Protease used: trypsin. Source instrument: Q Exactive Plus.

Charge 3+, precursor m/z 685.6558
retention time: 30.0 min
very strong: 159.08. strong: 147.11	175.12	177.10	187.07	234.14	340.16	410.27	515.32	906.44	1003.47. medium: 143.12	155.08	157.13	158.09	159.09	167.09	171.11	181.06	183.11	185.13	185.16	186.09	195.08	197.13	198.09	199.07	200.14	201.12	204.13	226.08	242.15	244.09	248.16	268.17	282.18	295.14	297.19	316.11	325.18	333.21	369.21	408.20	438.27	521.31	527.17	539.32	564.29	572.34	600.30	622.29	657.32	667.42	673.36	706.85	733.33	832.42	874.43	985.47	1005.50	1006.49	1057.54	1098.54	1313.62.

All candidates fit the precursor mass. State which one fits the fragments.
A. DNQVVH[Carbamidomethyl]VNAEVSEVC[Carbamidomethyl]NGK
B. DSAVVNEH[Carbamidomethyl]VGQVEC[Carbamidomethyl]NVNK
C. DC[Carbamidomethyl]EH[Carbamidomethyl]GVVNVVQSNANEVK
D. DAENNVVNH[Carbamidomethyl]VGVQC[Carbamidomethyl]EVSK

Result: D, DAENNVVNH[Carbamidomethyl]VGVQC[Carbamidomethyl]EVSK. Match counts for b and y ions: 2 for A, 1 for B, 1 for C and 12 for D.

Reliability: 0.90
Assigned peaks: 147.11 (y1); 159.08 (a2); 187.07 (b2); 234.14 (y2); 316.11 (b3); 333.21 (y3); 408.20 (int(VNH[Carbamidomethyl])); 527.17 (b5-NH3); 600.30 (y10++); 622.29 (y5); 657.32 (y11++); 706.85 (y12++); 733.33 (y6-NH3); 906.44 (y8); 1005.50 (y9); 1313.62 (y11)